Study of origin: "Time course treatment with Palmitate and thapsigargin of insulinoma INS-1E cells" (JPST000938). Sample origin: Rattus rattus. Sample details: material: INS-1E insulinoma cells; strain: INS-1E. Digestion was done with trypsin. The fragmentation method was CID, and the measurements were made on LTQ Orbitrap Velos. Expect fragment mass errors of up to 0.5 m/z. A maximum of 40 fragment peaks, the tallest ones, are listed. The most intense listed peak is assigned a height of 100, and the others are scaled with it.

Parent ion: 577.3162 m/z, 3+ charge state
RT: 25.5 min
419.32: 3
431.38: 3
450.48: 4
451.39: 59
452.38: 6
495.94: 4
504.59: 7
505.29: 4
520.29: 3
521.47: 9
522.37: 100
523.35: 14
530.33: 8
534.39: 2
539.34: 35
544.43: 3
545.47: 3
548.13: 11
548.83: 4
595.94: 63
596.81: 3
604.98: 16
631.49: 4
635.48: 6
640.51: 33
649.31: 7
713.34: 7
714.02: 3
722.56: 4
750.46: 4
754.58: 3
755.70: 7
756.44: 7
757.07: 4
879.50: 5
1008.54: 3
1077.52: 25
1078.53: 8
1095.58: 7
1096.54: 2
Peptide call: [iTRAQ8plex]-NTETEESLAK[iTRAQ8plex]
Conf.: 99%
Modified residues: an iTRAQ 8-plex tag on the N-terminus and an iTRAQ 8-plex tag on K10
Calculated mass: 1728.9355 Da
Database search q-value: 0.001
Annotation: 522.37 y2 | 595.94 b8-18^2 | 451.39 y1 | 539.34 b7-18^2 | 640.51 b9^2 | 1077.52 b7-18 | 604.98 b8^2 | 523.35 y2+i | 548.13 b7^2 | 649.31 b3 | 1095.58 b7 | 635.48 y3 | 452.38 y1+i | 879.50 b5 | 722.56 y4 | 750.46 b4 | 1008.54 b6 | 520.29 b2 | 419.32 b1 | 1096.54 b7+i